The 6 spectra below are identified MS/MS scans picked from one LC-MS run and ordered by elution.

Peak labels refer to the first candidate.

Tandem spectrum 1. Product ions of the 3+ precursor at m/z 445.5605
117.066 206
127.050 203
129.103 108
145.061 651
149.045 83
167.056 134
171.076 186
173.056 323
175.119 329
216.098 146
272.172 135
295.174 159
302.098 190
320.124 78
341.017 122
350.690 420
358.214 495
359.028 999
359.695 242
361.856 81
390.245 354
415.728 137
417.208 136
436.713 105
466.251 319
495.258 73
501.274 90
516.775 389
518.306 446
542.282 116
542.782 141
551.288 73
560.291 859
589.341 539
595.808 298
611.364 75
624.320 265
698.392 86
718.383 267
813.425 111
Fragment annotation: 175.12: y1, 272.17: y2, 358.21: y6++, 415.73: y7++, 466.25: y8++, 516.78: y9++, 560.29: y10++, 595.81: y11++, 624.32: y12++, 145.06: b2, 216.10: b3, 611.36: y5-NH3, 698.39: y6-NH3, 813.43: y7-NH3, 551.29: y10-H2O++, 127.05: b2-H2O, 117.07: a2
Putative peptide: SGASTTDSSLRPR, 99%
Modified residues: none | Theoretical neutral mass: 1333.6586 Da | From protein: Sphingosine 1-phosphate receptor 4 (S1PR4, O95977) | Location: 346-358 | Stretches of unproven order: S8-R11

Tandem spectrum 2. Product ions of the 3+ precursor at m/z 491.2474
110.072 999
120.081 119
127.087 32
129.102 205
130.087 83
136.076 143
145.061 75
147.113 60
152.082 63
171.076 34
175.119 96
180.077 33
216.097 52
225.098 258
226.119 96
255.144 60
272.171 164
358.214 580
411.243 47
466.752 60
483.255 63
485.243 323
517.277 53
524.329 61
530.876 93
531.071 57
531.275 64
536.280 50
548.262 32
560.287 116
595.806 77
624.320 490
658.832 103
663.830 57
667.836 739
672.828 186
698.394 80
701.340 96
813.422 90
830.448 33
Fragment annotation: 175.12: y1, 272.17: y2, 358.21: y6++, 830.45: y7, 560.29: y10++, 595.81: y11++, 624.32: y12++, 667.84: y13++, 225.10: b2, 255.14: y2-NH3, 411.24: y3-NH3, 524.33: y4-NH3, 698.39: y6-NH3, 813.42: y7-NH3, 658.83: y13-H2O++, 485.24: prec-H2O+++, 145.06: internal-SG, 216.10: internal-SGA, 110.07: imm(H)
Putative peptide: HSGASTTDSSLRPR, 99%
Modified residues: none | Theoretical neutral mass: 1470.7175 Da | From protein: Sphingosine 1-phosphate receptor 4 (S1PR4, O95977) | Location: 345-358 | Stretches of unproven order: S5-T7, S9-R12

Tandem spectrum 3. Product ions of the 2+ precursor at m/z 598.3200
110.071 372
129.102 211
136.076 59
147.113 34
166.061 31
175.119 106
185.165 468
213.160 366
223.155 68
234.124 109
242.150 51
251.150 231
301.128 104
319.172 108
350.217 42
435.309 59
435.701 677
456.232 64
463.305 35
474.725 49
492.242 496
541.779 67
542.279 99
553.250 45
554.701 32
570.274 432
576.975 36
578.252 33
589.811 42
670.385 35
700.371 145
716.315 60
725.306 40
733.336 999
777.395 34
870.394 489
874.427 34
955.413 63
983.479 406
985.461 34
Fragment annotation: 175.12: y1, 319.17: y3, 456.23: y4, 570.27: y5, 733.34: y6, 870.39: y7, 435.70: y7++, 983.48: y8, 492.24: y8++, 541.78: y9++, 213.16: b2, 463.31: b4, 553.25: y5-NH3, 716.32: y6-NH3, 185.17: a2, 435.31: a4, 589.81: prec-NH3++, 223.16: internal-LH-CO, 251.15: internal-LH, 301.13: internal-HY, 350.22: internal-VLH, 110.07: imm(H), 136.08: imm(Y)
Putative peptide: IVLHYNHSGR, 99%
Modified residues: none | Theoretical neutral mass: 1194.6258 Da | From protein: Sphingosine 1-phosphate receptor 4 (S1PR4, O95977) | Location: 25-34 | Stretches of unproven order: S8-G9

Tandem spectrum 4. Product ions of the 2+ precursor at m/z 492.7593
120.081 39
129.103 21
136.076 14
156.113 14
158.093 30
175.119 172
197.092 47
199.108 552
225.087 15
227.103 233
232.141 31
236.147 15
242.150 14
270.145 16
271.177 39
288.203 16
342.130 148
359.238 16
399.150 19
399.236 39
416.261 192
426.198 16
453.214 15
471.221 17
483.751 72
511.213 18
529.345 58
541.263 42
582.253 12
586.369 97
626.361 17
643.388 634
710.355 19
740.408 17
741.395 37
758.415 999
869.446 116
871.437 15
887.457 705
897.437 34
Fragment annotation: 175.12: y1, 288.20: y2, 359.24: y3, 416.26: y4, 529.35: y5, 586.37: y6, 643.39: y7, 758.42: y8, 887.46: y9, 227.10: b2, 342.13: b3, 399.15: b4, 158.09: y1-NH3, 271.18: y2-NH3, 399.24: y4-NH3, 626.36: y7-NH3, 740.41: y8-H2O, 741.40: y8-NH3, 869.45: y9-H2O, 199.11: a2, 483.75: prec-H2O++, 242.15: internal-LGA
Putative peptide: PEDGGLGALR, 99%
Modified residues: none | Theoretical neutral mass: 983.5036 Da | From protein: Sphingosine 1-phosphate receptor 4 (S1PR4, O95977) | Location: 41-50 | Stretches of unproven order: none

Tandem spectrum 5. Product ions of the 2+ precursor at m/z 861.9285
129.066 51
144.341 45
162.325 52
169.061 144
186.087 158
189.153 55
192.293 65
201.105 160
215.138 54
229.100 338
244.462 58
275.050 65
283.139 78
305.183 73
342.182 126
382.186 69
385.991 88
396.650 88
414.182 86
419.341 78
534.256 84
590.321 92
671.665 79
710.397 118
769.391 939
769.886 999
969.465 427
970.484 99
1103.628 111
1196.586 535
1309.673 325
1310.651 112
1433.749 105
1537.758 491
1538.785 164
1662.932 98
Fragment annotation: 305.18: y3, 590.32: y5, 969.47: y8, 1196.59: y10, 1309.67: y11, 1537.76: y13, 769.39: y13++, 186.09: b2, 283.14: b3, 414.18: b4, 169.06: b2-NH3, 201.11: internal-PM-CO, 229.10: internal-PM, 342.18: internal-PMI, 769.89: y13++ isotope
Putative peptide: GQPMINLYTDRETGK, 99%
Modified residues: none | Theoretical neutral mass: 1721.8407 Da | From protein: RNA-binding protein FUS (FUS, P35637) | Location: 318-332 | Stretches of unproven order: G1-Q2, N6-L7, Y8-D10, R11-E12, T13-K15

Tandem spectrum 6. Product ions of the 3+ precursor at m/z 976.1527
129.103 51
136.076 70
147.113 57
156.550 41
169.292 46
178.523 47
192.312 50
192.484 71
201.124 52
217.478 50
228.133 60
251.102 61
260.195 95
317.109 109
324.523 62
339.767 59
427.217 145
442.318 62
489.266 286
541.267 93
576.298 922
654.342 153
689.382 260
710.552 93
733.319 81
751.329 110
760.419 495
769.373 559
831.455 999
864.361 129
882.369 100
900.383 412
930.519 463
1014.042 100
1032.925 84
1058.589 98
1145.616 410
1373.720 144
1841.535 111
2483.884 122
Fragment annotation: 147.11: y1, 260.20: y2, 489.27: y4, 576.30: y5, 689.38: y6, 760.42: y7, 831.46: y8, 930.52: y9, 1058.59: y10, 1145.62: y11, 1373.72: y13, 1014.04: y19++, 251.10: b2, 900.38: b9, 129.10: y1-H2O, 751.33: b8-H2O, 882.37: b9-H2O, 201.12: internal-SL, 228.13: internal-NL, 317.11: internal-SND, 427.22: internal-PSLE, 654.34: internal-PSLENL, 136.08: imm(Y)
Putative peptide: YSSSSGSLMPSLENLDLSQVAAISNDLK, 90%
Modified residues: none | Theoretical neutral mass: 2925.4277 Da | From protein: Neurofilament light polypeptide (NEFL, P07196) | Location: 57-84 | Stretches of unproven order: Y1-S2, S3-M9, P10-L15, D16-L17, N25-D26

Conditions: Source organism: Homo sapiens. Fragmented using HCD.